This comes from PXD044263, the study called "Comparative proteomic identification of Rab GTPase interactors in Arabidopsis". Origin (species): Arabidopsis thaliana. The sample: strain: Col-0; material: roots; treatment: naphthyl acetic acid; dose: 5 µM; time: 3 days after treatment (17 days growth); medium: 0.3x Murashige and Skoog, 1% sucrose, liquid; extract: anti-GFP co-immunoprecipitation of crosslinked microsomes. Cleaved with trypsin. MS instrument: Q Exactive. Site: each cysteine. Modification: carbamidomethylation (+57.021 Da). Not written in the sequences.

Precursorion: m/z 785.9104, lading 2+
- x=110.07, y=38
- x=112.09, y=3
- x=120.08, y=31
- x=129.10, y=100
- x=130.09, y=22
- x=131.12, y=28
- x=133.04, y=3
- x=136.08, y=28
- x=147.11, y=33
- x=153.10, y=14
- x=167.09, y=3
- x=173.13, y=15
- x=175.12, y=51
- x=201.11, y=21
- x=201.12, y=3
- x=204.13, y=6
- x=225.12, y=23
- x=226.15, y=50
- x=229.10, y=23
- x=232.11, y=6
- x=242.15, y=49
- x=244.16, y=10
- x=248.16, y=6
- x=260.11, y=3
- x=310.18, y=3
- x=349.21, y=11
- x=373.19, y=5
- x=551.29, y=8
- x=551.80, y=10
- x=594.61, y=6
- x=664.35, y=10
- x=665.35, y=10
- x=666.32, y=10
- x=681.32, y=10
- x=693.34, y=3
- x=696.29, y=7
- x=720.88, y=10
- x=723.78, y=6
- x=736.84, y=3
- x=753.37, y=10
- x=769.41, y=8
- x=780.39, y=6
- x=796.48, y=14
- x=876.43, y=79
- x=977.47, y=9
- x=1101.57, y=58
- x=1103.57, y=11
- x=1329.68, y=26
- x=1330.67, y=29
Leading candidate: IQPMPKPDDTVTTK, 0.99
PTMs: none
Calculated mass: 1569.8072 Da
Error: -0.6 ppm
Intensity explained: 52%
Source protein: (thale cress) hypothetical protein (At1g79390, A0A178WFR4)
Protein positions: 111-124
Taxon: Arabidopsis thaliana
Residues the ladder does not order: I1-Q2, P3-M4, P5-K6, P7-D8, D9-V11
Peaks accounted for:
- x=110.07, y=38, ann=n/a
- x=112.09, y=3, ann=n/a
- x=120.08, y=31, ann=n/a
- x=129.10, y=100, ann=y1-H2O
- x=130.09, y=22, ann=y1-NH3
- x=131.12, y=28, ann=n/a
- x=133.04, y=3, ann=n/a
- x=136.08, y=28, ann=n/a
- x=147.11, y=33, ann=y1
- x=153.10, y=14, ann=n/a
- x=167.09, y=3, ann=n/a
- x=173.13, y=15, ann=n/a
- x=175.12, y=51, ann=n/a
- x=201.11, y=21, ann=n/a
- x=201.12, y=3, ann=n/a
- x=204.13, y=6, ann=n/a
- x=225.12, y=23, ann=b2-NH3
- x=226.15, y=50, ann=n/a
- x=229.10, y=23, ann=n/a
- x=232.11, y=6, ann=n/a
- x=242.15, y=49, ann=b2
- x=244.16, y=10, ann=n/a
- x=248.16, y=6, ann=y2
- x=260.11, y=3, ann=n/a
- x=310.18, y=3, ann=n/a
- x=349.21, y=11, ann=y3
- x=373.19, y=5, ann=n/a
- x=551.29, y=8, ann=y10^2
- x=551.80, y=10, ann=y10^2 iso1
- x=594.61, y=6, ann=n/a
- x=664.35, y=10, ann=y6
- x=665.35, y=10, ann=y12^2
- x=666.32, y=10, ann=PMPKPD internal
- x=681.32, y=10, ann=n/a
- x=693.34, y=3, ann=n/a
- x=696.29, y=7, ann=n/a
- x=720.88, y=10, ann=n/a
- x=723.78, y=6, ann=n/a
- x=736.84, y=3, ann=n/a
- x=753.37, y=10, ann=n/a
- x=769.41, y=8, ann=n/a
- x=780.39, y=6, ann=n/a
- x=796.48, y=14, ann=n/a
- x=876.43, y=79, ann=y8
- x=977.47, y=9, ann=n/a
- x=1101.57, y=58, ann=y10
- x=1103.57, y=11, ann=n/a
- x=1329.68, y=26, ann=y12
- x=1330.67, y=29, ann=y12 iso1